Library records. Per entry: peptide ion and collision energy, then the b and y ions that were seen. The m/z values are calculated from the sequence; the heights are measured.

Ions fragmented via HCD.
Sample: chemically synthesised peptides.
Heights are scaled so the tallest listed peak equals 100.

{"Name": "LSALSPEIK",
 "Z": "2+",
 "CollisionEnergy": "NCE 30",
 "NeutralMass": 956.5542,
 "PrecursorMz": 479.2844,
 "peaks": [[147.113, 29, "y1"], [201.123, 53, "b2"], [260.197, 18, "y2"], [272.160, 15, "b3"], [486.292, 39, "y4"], [573.324, 60, "y5"], [686.408, 41, "y6"], [698.372, 3, "b7"], [757.445, 90, "y7"], [844.477, 100, "y8"]]}

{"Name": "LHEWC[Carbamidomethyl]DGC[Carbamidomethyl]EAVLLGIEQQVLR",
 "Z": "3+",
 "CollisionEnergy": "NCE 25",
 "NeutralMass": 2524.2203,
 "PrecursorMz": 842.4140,
 "peaks": [[175.119, 21, "y1"], [251.150, 3, "b2"], [288.203, 22, "y2"], [322.198, 1, "y5(2+)"], [380.193, 2, "b3"], [386.719, 1, "y6(2+)"], [387.271, 11, "y3"], [443.261, 4, "y7(2+)"], [449.679, 1, "b7(2+)"], [471.772, 3, "y8(2+)"], [515.330, 13, "y4"], [528.314, 15, "y9(2+)"], [529.695, 2, "b8(2+)"], [566.272, 2, "b4"], [584.856, 10, "y10(2+)"], [594.216, 15, "b9(2+)"], [629.734, 57, "b10(2+)"], [634.390, 1, "y11(2+)"], [643.389, 24, "y5"], [679.269, 61, "b11(2+)"], [726.303, 2, "b5"], [735.811, 34, "b12(2+)"], [772.431, 36, "y6"], [792.353, 9, "b13(2+)"], [820.863, 12, "b14(2+)"], [841.330, 3, "b6"], [842.956, 86, "y15(2+)"], [877.405, 1, "b15(2+)"], [885.515, 21, "y7"], [898.351, 2, "b7"], [942.537, 100, "y8"], [1055.621, 27, "y9"], [1058.382, 1, "b8"], [1069.985, 2, "b18(2+)"], [1119.520, 2, "b19(2+)"], [1168.705, 12, "y10"], [1176.062, 1, "b20(2+)"], [1187.424, 2, "b9"], [1258.462, 11, "b10"], [1267.773, 2, "y11"], [1338.810, 1, "y12"], [1357.530, 15, "b11"], [1470.614, 8, "b12"], [1583.698, 2, "b13"], [1640.720, 2, "b14"], [1753.804, 1, "b15"]]}

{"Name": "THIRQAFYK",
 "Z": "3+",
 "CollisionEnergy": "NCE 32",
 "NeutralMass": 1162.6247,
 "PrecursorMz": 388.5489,
 "peaks": [[147.113, 89, "y1"], [239.114, 97, "b2"], [254.653, 8, "b4(2+)"], [310.176, 55, "y2"], [318.682, 41, "b5(2+)"], [352.198, 10, "b3"], [354.201, 100, "b6(2+)"], [406.724, 16, "y6(2+)"], [427.735, 16, "b7(2+)"], [457.245, 14, "y3"], [463.266, 92, "y7(2+)"], [508.299, 8, "b4"], [528.282, 7, "y4"], [531.796, 26, "y8(2+)"], [636.358, 10, "b5"], [656.340, 4, "y5"], [707.395, 39, "b6"], [812.441, 6, "y6"], [854.463, 26, "b7"], [925.525, 4, "y7"]]}

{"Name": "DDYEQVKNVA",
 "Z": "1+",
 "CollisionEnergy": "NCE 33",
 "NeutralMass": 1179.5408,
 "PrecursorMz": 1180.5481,
 "peaks": [[189.123, 1, "y2"], [231.061, 13, "b2"], [303.166, 5, "y3"], [394.124, 80, "b3"], [431.261, 71, "y4"], [523.167, 100, "b4"], [530.330, 15, "y5"], [651.226, 66, "b5"], [658.388, 4, "y6"], [750.294, 35, "b6"], [787.431, 1, "y7"], [878.389, 3, "b7"], [950.494, 2, "y8"], [992.432, 32, "b8"], [1091.500, 17, "b9"]]}

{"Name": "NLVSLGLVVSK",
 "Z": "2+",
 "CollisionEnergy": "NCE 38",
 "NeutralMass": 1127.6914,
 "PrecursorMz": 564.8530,
 "peaks": [[147.113, 13, "y1"], [228.134, 100, "b2"], [234.145, 45, "y2"], [327.203, 42, "b3"], [333.213, 53, "y3"], [432.282, 31, "y4"], [545.366, 7, "y5"], [602.387, 40, "y6"], [715.471, 18, "y7"], [802.503, 74, "y8"], [901.572, 53, "y9"]]}

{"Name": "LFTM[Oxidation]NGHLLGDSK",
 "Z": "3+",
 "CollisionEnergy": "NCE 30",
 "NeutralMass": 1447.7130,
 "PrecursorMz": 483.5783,
 "peaks": [[147.113, 21, "y1"], [234.145, 92, "y2"], [261.160, 20, "b2"], [349.172, 2, "y3"], [362.207, 1, "b3"], [385.214, 4, "y7(2+)"], [406.193, 25, "y4"], [413.725, 2, "y8(2+)"], [470.746, 10, "y9(2+)"], [519.277, 23, "y5"], [544.264, 23, "y10(2+)"], [594.788, 100, "y11(2+)"], [608.295, 1, "b11(2+)"], [632.361, 20, "y6"], [668.322, 44, "y12(2+)"], [769.420, 7, "y7"], [817.366, 4, "b7"], [826.442, 11, "y8"], [930.450, 4, "b8"], [940.485, 24, "y9"], [1087.520, 6, "y10"]]}

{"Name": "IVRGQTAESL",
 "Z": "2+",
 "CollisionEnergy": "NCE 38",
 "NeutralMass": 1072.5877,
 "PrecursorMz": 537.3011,
 "peaks": [[132.102, 68, "y1"], [213.160, 6, "b2"], [219.134, 86, "y2"], [277.674, 1, "b5(2+)"], [328.198, 5, "b6(2+)"], [348.177, 1, "y3"], [363.716, 3, "b7(2+)"], [369.261, 14, "b3"], [426.282, 6, "b4"], [554.341, 23, "b5"], [655.389, 41, "b6"], [726.426, 61, "b7"], [855.468, 100, "b8"], [861.442, 9, "y8"], [942.500, 17, "b9"], [960.511, 6, "y9"]]}

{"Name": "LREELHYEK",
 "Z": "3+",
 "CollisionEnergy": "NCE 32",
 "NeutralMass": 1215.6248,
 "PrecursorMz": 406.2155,
 "peaks": [[135.600, 1, "b2(2+)"], [147.113, 34, "y1"], [200.121, 1, "b3(2+)"], [264.642, 4, "b4(2+)"], [270.192, 10, "b2"], [276.155, 13, "y2"], [288.642, 35, "y4(2+)"], [321.184, 1, "b5(2+)"], [345.184, 10, "y5(2+)"], [389.714, 73, "b6(2+)"], [399.235, 15, "b3"], [409.706, 1, "y6(2+)"], [439.219, 37, "y3"], [471.246, 13, "b7(2+)"], [474.227, 1, "y7(2+)"], [528.278, 100, "b4"], [535.767, 11, "b8(2+)"], [552.278, 1, "y8(2+)"], [576.278, 16, "y4"], [641.362, 73, "b5"], [689.362, 1, "y5"], [778.421, 25, "b6"], [941.484, 1, "b7"], [947.447, 1, "y7"]]}

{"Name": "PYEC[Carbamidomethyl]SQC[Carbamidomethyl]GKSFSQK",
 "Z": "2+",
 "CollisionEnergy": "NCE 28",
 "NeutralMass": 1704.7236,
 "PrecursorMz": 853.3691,
 "peaks": [[261.123, 63, "b2"], [275.171, 23, "y2"], [362.203, 56, "y3"], [390.166, 67, "b3"], [596.304, 47, "y5"], [658.790, 30, "y11(2+)"], [723.311, 100, "y12(2+)"], [765.287, 30, "b6"], [781.420, 42, "y7"], [804.843, 95, "y13(2+)"], [941.451, 74, "y8"], [1069.510, 34, "y9"], [1110.434, 46, "b9"], [1156.542, 61, "y10"], [1316.572, 77, "y11"], [1445.615, 71, "y12"]]}

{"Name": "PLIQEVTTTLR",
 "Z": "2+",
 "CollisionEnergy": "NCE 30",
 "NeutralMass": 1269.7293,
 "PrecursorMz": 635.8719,
 "peaks": [[175.119, 8, "y1"], [211.144, 100, "b2"], [288.203, 2, "y2"], [324.228, 28, "b3"], [389.251, 4, "y3"], [452.287, 14, "b4"], [474.261, 4, "y8(2+)"], [490.298, 8, "y4"], [530.803, 8, "y9(2+)"], [581.329, 13, "b5"], [591.346, 30, "y5"], [680.398, 5, "b6"], [690.414, 34, "y6"], [819.457, 54, "y7"], [947.516, 89, "y8"], [1060.600, 70, "y9"], [1173.684, 17, "y10"]]}

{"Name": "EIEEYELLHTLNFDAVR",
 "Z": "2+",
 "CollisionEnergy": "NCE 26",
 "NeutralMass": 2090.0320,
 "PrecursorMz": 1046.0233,
 "peaks": [[175.119, 14, "y1"], [345.224, 15, "y3"], [460.251, 11, "y4"], [664.282, 13, "b5"], [721.363, 16, "y6"], [793.325, 20, "b6"], [795.917, 18, "y13(2+)"], [834.447, 18, "y7"], [860.439, 11, "y14(2+)"], [906.409, 25, "b7"], [924.960, 17, "y15(2+)"], [935.495, 45, "y8"], [1019.493, 11, "b8"], [1072.553, 100, "y9"], [1156.552, 17, "b9"], [1185.637, 42, "y10"], [1257.600, 13, "b10"], [1298.722, 24, "y11"], [1370.684, 9, "b11"], [1427.764, 24, "y12"]]}